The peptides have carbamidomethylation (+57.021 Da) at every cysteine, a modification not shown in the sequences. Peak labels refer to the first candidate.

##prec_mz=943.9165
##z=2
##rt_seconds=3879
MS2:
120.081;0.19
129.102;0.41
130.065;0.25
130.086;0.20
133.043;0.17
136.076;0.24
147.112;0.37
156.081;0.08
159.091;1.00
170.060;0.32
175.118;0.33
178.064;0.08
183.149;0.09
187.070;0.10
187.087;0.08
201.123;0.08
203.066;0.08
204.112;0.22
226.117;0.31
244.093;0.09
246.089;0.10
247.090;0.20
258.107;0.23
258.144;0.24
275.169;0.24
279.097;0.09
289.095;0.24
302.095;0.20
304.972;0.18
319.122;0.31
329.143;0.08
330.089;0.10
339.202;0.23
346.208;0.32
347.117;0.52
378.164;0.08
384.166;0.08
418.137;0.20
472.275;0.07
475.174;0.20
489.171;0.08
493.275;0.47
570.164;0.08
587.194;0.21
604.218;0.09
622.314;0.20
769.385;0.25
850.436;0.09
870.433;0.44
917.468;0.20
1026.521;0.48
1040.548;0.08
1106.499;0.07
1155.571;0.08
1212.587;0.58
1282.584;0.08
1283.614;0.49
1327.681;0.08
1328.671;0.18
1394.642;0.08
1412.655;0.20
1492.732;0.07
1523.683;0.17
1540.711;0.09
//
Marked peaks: 120.081 immonium F, 129.102 y1-H2O, 130.086 y1-NH3, 133.043 immonium C(cam), 147.112 y1, 159.091 immonium W, 187.070 int. GE, 201.123 int. VT, 244.093 int. GEG, 258.107 int. QE, 258.144 y2-NH3, 275.169 y2, 289.095 int. CQ, 319.122 a2, 329.143 int. QEA, 346.208 y3, 347.117 b2, 378.164 int. TFE, 418.137 int. CQE, 475.174 b3, 489.171 int. CQEA, 493.275 y4, 587.194 b4-NH3, 604.218 b4, 622.314 y5, 769.385 y6, 870.433 y7, 1026.521 y9, 1155.571 y10, 1212.587 y11, 1283.614 y12, 1394.642 y13-H2O, 1412.655 y13, 1523.683 y14-NH3, 1540.711 y14
Best match: WCQEAGEGVTFEFAQK
Confidence: confident, 99%
Elemental formula: C84H119N21O27S | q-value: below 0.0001 | Protein match: Aminoacylase-1 (Acy1, Q99JW2) | Location: 293-308 | Organism: Mus musculus | Measured neutral mass: 1885.818 Da | Stretches of unproven order: W1-C2, G8-V9

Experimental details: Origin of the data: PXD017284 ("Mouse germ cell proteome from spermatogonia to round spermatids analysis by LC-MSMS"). Material from Mus musculus was analysed. Proteomic profiling of mouse male germ cells isolated at nine sub-stages of spermatogenesis, from spermatogonia through meiosis to round spermatids. Each sample's peptides were split into five high-pH fractions and each fraction was analysed three times. Recorded for this sample: material: male germ cells; fraction: fraction 1. Proteins were subjected to digestion with trypsin. Which instrument and fragmentation? Q Exactive HF and HCD.